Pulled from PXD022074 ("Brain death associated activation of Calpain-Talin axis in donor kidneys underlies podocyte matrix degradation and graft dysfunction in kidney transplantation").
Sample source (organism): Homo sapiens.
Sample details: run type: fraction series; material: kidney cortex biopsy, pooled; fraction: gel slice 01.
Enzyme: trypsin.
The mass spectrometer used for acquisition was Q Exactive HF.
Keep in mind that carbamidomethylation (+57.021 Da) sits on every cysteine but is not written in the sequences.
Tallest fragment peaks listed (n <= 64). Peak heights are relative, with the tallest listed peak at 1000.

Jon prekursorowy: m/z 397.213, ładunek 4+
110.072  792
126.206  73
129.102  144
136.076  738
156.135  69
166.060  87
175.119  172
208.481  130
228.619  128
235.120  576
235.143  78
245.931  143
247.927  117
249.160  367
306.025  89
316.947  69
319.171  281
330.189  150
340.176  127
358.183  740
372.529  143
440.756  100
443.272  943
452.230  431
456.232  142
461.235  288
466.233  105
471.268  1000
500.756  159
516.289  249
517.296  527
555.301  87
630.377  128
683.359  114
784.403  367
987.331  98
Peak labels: 175.12 y1, 319.17 y3, 456.23 y4, 228.62 y4 2+, 555.30 y5, 683.36 y6, 784.40 y7, 461.24 y8 2+, 340.18 y9 3+, 372.53 y10 3+, 358.18 b4, 471.27 b5, 452.23 y8-H2O 2+, 500.76 y9-H2O 2+, 330.19 a4, 443.27 a5, 235.12 int(PH), 110.07 imm H
Top candidate: RGGSLPPHTQVHGSR
Assignment confidence: 0.99
Competing matches: none
PTMs: none
Calculated monoisotopic mass: 1584.8233 Da
Matched intensity: 67%
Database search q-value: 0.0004
From protein: Basement membrane-specific heparan sulfate proteoglycan core protein (HSPG2, P98160)
Protein positions: 2087-2101
Order taken from the database: R1-S4, G13-S14